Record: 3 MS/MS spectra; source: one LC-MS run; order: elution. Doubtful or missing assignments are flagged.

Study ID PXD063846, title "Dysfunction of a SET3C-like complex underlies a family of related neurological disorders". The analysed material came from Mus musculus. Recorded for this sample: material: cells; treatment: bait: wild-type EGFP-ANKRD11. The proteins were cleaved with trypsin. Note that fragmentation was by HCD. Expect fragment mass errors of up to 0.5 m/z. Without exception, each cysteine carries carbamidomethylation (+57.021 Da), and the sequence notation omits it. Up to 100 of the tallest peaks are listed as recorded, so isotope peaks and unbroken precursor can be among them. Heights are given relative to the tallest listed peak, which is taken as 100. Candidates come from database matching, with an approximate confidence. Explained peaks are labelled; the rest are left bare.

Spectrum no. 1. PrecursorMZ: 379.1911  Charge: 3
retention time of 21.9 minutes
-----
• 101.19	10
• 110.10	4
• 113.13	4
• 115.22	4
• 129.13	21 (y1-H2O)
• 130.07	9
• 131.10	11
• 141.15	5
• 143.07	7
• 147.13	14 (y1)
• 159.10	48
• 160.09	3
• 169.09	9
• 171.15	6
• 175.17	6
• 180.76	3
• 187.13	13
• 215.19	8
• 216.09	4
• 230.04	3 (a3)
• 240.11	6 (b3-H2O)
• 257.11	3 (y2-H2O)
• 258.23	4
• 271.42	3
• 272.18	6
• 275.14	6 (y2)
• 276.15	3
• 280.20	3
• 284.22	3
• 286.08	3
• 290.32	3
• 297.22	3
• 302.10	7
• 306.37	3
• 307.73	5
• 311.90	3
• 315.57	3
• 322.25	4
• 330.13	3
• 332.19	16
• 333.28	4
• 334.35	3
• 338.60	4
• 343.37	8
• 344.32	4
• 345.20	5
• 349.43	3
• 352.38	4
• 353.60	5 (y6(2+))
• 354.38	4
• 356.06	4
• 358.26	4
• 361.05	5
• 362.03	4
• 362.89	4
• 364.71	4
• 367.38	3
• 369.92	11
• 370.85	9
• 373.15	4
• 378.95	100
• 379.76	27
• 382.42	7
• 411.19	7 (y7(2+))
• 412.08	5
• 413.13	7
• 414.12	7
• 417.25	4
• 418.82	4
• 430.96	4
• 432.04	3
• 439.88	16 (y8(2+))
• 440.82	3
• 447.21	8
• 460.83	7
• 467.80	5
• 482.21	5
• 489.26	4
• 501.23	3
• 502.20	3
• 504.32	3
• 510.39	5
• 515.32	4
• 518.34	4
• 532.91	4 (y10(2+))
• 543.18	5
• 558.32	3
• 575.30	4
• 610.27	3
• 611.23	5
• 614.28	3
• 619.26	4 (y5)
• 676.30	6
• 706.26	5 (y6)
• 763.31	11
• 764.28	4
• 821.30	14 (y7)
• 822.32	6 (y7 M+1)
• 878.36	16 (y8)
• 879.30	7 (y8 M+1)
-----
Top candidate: AEGGDSSKEKK (fairly high) or AGEGDSSKEKK (very low)
Intensity explained: 19%
Order not shown by the fragments: E2-G3, S7-E9

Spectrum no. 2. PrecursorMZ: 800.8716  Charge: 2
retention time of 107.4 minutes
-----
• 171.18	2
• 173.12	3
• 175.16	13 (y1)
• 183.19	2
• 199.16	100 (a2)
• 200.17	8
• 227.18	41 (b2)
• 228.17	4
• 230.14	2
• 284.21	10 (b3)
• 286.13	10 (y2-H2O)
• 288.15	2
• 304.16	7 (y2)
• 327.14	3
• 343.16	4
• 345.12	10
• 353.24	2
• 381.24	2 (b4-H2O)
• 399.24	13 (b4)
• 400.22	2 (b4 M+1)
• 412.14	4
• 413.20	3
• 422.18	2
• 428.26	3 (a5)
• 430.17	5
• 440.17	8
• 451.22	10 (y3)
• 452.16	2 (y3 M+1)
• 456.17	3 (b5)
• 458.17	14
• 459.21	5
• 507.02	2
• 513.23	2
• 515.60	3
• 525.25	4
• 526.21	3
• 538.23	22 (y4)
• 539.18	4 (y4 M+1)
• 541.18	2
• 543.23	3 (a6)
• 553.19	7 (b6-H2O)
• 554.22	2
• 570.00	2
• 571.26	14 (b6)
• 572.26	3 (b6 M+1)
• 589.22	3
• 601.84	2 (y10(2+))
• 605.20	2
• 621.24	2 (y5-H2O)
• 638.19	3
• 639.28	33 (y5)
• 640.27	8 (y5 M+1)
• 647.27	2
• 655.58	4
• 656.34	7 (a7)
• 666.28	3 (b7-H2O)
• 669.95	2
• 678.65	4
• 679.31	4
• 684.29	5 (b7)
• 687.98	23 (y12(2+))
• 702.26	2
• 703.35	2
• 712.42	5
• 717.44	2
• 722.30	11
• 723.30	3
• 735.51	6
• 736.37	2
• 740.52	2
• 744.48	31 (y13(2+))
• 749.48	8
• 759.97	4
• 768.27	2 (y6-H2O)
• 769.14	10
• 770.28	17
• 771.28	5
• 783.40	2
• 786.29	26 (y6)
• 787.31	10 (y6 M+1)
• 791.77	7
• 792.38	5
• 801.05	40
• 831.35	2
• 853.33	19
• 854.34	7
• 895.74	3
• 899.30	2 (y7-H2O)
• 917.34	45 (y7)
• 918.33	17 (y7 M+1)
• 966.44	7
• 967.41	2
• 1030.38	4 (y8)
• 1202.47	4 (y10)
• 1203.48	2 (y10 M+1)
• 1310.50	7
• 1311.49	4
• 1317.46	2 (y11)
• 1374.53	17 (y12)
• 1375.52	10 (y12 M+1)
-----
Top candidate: LLGDGDLMM(+15.99)TSFER (medium) or LLGDGDLM(+15.99)MTSFER (very low)

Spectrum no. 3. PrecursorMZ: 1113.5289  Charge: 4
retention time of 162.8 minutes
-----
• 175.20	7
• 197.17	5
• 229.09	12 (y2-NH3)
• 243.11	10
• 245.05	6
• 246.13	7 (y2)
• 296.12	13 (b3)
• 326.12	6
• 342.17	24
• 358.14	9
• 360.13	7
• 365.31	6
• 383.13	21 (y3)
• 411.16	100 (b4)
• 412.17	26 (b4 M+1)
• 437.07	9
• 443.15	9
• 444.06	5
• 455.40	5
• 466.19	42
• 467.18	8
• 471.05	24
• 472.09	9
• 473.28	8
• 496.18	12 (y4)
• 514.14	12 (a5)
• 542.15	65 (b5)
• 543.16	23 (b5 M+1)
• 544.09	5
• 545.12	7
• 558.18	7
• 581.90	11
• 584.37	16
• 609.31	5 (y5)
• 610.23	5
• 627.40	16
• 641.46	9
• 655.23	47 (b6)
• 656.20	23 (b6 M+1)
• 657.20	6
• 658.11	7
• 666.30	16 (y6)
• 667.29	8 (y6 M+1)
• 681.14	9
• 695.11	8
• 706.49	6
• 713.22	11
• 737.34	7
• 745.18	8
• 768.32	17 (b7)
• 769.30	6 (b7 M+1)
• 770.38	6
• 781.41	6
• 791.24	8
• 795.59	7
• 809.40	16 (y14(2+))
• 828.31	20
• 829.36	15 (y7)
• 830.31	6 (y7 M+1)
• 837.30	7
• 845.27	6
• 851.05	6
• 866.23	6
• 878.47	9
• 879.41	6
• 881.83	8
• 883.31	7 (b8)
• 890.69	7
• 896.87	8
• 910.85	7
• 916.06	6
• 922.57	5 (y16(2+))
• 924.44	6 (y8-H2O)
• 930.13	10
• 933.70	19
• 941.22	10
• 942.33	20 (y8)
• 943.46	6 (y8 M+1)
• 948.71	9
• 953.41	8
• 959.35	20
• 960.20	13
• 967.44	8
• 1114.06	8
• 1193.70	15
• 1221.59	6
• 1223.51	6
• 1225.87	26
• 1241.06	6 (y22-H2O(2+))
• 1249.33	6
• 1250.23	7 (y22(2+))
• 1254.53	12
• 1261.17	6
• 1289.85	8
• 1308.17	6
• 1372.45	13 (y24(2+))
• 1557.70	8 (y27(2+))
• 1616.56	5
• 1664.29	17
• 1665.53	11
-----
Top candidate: (-17.03)-QALDMILDLEPDEELEDNPNQSDLIEQAAEM(+15.99)LYGLIHAR (high)
Intensity explained: 43%
Order not shown by the fragments: Q1-L3, L9-D12, E13-L15, E16-D17, N18-D23, E26-M31, A38-R39